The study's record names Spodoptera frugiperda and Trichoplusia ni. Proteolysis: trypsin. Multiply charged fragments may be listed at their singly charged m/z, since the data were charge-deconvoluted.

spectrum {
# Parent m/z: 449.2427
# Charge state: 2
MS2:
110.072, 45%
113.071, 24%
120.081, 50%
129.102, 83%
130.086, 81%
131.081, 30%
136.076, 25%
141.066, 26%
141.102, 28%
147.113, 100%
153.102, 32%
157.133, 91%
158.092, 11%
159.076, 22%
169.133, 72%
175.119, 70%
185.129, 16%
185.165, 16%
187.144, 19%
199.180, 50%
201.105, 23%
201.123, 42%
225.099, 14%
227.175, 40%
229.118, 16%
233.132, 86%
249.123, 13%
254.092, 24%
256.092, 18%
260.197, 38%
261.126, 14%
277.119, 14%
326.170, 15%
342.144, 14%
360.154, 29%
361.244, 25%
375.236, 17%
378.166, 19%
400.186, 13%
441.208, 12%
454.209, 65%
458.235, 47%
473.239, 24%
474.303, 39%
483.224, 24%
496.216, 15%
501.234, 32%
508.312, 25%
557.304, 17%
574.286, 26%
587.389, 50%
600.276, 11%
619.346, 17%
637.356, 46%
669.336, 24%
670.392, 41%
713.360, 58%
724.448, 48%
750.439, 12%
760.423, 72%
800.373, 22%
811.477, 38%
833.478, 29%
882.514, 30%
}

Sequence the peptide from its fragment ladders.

The precursor sits at m/z 449.2427 with charge 2+, so the neutral mass is 896.471 Da.

Take water plus a proton (19.018) as the start and read the y series from the C-terminus:
y1 147.113: +128.095 = K
y2 260.197: +113.084 = L/I
y3 361.244: +101.047 = T
y4 508.312: +147.068 = F
y5 637.356: +129.044 = E
y6 750.439: +113.083 = L/I
Whole peptide (MH+) minus the last y ion: 147.04 = M(+15.99)

With a calculated mass of 896.468 Da, M[Oxidation]IEFTIK is the matched peptide. Note that the steps do not separate L from I.

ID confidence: confident, 99%
Marked peaks: y1 = 147.11, y2 = 260.20, y3 = 361.24, y4 = 508.31, y5 = 637.36, y6 = 750.44, b2 = 261.13, y1-H2O = 129.10, y1-NH3 = 130.09, y5-H2O = 619.35, b3-CH4SO = 326.17, b4-CH4SO = 473.24, b5-CH4SO = 574.29, a2 = 233.13, internal EFT-H2O = 360.15, internal EFT = 378.17, Imm-F = 120.08